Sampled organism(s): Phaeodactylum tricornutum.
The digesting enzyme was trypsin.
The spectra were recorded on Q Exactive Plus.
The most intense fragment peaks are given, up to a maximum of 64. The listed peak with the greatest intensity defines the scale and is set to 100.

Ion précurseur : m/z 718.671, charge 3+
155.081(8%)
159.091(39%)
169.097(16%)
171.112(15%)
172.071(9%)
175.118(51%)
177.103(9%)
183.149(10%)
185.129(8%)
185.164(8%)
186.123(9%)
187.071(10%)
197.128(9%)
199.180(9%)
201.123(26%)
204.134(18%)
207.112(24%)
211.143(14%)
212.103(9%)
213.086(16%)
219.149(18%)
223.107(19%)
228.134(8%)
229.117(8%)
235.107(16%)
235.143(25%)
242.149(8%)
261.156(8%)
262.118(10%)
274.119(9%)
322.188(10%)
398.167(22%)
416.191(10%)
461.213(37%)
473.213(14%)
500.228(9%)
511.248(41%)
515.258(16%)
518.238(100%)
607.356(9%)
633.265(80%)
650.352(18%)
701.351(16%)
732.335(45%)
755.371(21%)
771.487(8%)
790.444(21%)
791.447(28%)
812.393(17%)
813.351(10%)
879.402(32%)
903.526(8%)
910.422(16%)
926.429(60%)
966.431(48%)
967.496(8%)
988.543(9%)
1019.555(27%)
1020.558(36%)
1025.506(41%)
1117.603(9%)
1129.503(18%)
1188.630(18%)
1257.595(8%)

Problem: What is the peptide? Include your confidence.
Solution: LPDGQPFGNVYSFVDGPC[+57.0215]GK
Assignment confidence: very high

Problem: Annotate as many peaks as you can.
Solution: {"518.238": "y5", "633.265": "y6", "926.429": "b9", "966.431": "y9", "732.335": "y7", "511.248": "b5", "1025.506": "b10", "461.213": "y4", "879.402": "y8", "207.112": "int. SF-CO", "398.167": "int. YSF", "755.371": "b7", "1129.503": "y10", "204.134": "y2", "812.393": "b8", "515.258": "int. PFGNV", "235.107": "int. SF", "213.086": "int. PD", "211.143": "b2", "416.191": "int. PFGN", "183.149": "a2", "186.123": "y2-H2O", "172.071": "int. GN", "155.081": "int. GP", "1257.595": "b12-H2O"}
Probable second peptide in the scan: HILESPLLVEPTVDIAFTR, charge 3, m/z 717.40; its peaks: y1 175.118, y5 607.356, b7 790.444, b8 903.526, y9 1019.555